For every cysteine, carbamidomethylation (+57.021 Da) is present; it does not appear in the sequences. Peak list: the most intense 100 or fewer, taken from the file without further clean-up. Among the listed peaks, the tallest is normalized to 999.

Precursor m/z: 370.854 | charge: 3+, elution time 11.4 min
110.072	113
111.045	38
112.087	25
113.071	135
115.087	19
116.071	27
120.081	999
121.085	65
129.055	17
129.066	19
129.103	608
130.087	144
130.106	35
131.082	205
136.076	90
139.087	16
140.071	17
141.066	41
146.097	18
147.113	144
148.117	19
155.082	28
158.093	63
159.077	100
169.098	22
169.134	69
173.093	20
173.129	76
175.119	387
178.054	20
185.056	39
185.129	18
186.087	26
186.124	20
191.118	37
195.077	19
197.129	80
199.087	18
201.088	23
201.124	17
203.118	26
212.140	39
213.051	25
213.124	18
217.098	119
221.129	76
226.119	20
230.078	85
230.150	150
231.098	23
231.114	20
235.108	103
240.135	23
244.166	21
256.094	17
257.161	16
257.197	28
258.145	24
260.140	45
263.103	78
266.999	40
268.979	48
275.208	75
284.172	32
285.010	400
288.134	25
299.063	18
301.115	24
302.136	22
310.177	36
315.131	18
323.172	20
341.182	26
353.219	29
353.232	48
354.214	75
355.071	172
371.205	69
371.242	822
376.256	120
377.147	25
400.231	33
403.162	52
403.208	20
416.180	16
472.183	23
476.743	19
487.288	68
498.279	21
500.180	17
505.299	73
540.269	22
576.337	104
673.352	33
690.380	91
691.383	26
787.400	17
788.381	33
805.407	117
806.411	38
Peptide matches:
1. GTFDNAETKK (confidence 99%)
Molecular formula: C47H75N13O18; Theoretical neutral mass: 1109.5353 Da; Backbone bonds with an ion: 8 of 9; Taxon: Mus musculus; Neutral mass: 1109.540 Da
Peak assignments: 120.081 is immonium F, 121.085 is immonium F iso1, 129.103 is y1-H2O, 130.087 is y1-NH3, 130.106 is y1-H2O iso1, 131.082 is a2, 141.066 is b2-H2O, 147.113 is y1, 148.117 is y1 iso1, 159.077 is b2, 257.197 is y2-H2O, 275.208 is y2, 288.134 is b3-H2O, 301.115 is DNA internal, 302.136 is AET internal, 315.131 is NAE internal, 376.256 is y3, 377.147 is FDN internal, 403.162 is b4-H2O, 403.208 is y7²⁺, 416.180 is NAET internal, 476.743 is y8²⁺, 487.288 is y4-H2O, 505.299 is y4, 576.337 is y5, 673.352 is y6-NH3, 690.380 is y6, 691.383 is y6 iso1, 787.400 is y7-H2O, 788.381 is y7-NH3, 805.407 is y7, 806.411 is y7 iso1

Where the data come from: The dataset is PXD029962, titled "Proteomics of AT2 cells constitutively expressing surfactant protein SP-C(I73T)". The sample was obtained from Mus musculus. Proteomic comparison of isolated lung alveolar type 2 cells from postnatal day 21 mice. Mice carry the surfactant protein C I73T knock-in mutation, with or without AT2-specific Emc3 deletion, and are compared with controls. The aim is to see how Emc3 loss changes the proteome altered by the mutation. Experimental condition: strain: C57BL/6J; material: isolated lung alveolar type 2 cells; genotype: Sftpc I73T knock-in (I73T/CreERT). The digesting enzyme was trypsin. The measurements used Q Exactive HF as the mass spectrometer and HCD for fragmentation.